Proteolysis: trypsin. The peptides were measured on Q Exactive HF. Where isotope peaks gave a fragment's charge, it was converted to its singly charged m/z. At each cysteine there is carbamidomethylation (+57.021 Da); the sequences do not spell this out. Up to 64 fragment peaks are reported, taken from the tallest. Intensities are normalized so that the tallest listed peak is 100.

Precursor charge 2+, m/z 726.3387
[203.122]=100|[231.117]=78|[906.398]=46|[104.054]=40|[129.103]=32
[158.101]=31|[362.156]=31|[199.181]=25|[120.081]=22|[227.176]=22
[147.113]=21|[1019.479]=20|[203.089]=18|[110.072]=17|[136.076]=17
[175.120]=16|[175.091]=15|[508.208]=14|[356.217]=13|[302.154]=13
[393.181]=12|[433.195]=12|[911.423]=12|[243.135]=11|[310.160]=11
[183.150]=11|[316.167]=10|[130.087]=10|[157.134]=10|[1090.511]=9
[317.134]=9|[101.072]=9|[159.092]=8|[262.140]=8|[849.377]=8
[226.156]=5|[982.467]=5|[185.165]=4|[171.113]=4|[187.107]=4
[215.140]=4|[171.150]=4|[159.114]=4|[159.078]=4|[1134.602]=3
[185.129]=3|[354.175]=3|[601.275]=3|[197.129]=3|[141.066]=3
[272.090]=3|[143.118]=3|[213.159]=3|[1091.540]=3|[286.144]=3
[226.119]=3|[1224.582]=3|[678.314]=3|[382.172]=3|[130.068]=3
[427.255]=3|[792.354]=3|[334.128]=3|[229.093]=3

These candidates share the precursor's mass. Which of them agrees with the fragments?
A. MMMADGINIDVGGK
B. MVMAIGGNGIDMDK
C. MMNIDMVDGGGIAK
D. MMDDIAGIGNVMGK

Candidate B. Tally of matched b and y ions: 1 for A, 13 for B, 1 for C and 1 for D.

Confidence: confident
Marked peaks:
104.054 → imm(M)
129.103 → y1-H2O
130.087 → y1-NH3
143.118 → int IG-CO
147.113 → y1
157.134 → int AI-CO
171.113 → int IG
185.129 → int AI
203.122 → a2
229.093 → int GGN
231.117 → b2
262.140 → y2
302.154 → int VMA
316.167 → int MAI
362.156 → b3
393.181 → y3
433.195 → b4
508.208 → y4
678.314 → y6
792.354 → y7
849.377 → y8
906.398 → y9
1019.479 → y10
1090.511 → y11